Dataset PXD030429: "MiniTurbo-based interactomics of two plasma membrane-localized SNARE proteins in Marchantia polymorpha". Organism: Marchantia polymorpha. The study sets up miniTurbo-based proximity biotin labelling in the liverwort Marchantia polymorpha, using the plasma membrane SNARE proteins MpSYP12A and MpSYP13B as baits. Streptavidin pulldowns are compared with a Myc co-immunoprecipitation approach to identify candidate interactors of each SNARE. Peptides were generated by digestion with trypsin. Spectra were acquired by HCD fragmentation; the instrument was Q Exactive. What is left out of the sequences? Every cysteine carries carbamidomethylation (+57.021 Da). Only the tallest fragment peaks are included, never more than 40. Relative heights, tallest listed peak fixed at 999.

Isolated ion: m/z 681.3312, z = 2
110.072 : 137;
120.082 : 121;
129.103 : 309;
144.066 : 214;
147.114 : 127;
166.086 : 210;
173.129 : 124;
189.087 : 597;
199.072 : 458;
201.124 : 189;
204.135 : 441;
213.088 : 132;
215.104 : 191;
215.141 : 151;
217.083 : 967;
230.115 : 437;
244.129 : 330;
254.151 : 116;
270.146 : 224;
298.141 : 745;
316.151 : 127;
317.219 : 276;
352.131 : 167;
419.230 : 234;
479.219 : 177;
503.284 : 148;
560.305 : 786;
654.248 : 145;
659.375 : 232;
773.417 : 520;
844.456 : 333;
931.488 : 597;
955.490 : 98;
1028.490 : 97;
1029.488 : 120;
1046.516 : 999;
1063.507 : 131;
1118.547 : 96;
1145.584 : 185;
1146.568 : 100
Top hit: DTVDSANVGGELGK
Reliability: 99%
Also possible: none in contention
Modified residues: none
Calculated mass: 1360.6470 Da
Error: +0.6 ppm
Backbone bonds with an ion: 11 of 13
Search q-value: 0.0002
Neutral mass: 1360.648 Da
Marked peaks: 147.114 y1; 204.135 y2; 317.219 y3; 503.284 y5; 560.305 y6; 659.375 y7; 773.417 y8; 844.456 y9; 931.488 y10; 1046.516 y11; 1145.584 y12; 217.083 b2; 316.151 b3; 129.103 y1-H2O; 1029.488 y11-NH3; 199.072 b2-H2O; 298.141 b3-H2O; 189.087 a2; 173.129 int. TV-CO; 201.124 int. TV; 215.104 int. VD